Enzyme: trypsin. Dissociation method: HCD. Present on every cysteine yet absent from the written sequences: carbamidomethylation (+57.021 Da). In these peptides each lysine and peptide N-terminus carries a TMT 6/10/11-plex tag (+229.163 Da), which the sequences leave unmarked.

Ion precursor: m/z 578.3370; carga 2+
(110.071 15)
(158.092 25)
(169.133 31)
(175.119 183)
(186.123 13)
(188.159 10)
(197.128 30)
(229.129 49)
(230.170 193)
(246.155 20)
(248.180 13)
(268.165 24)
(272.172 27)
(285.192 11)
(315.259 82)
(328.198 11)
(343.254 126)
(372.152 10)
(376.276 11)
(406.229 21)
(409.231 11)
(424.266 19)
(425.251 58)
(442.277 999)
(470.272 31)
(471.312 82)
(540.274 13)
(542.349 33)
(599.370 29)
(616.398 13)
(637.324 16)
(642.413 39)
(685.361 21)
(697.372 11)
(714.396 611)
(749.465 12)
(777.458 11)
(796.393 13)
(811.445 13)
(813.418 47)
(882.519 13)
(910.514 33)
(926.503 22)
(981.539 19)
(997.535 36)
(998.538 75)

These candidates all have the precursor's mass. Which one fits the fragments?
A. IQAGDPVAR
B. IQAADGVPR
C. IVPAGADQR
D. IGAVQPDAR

A (IQAGDPVAR). Matches (b and y ions) = 12 for A, 8 for B, 4 for C and 8 for D.

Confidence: 99%
Assignments:
175.119	y1 +R
246.155	y2 +A
442.277	y4 +PV
685.361	y7 +AGD
813.418	y8 +Q
343.254	b1 +I
471.312	b2 +Q
542.349	b3 +A
599.370	b4 +G
714.396	b5 +D
811.445	b6 +P
910.514	b7 +V
158.092	y1-NH3
229.129	y2-NH3
328.198	y3-NH3
424.266	y4-H2O
425.251	y4-NH3
540.274	y5-NH3
796.393	y8-NH3
697.372	b5-NH3
315.259	a1
882.519	a7
169.133	internal PV-CO
197.128	internal PV
268.165	internal PVA
372.152	internal QAGD
230.170	cleaved tag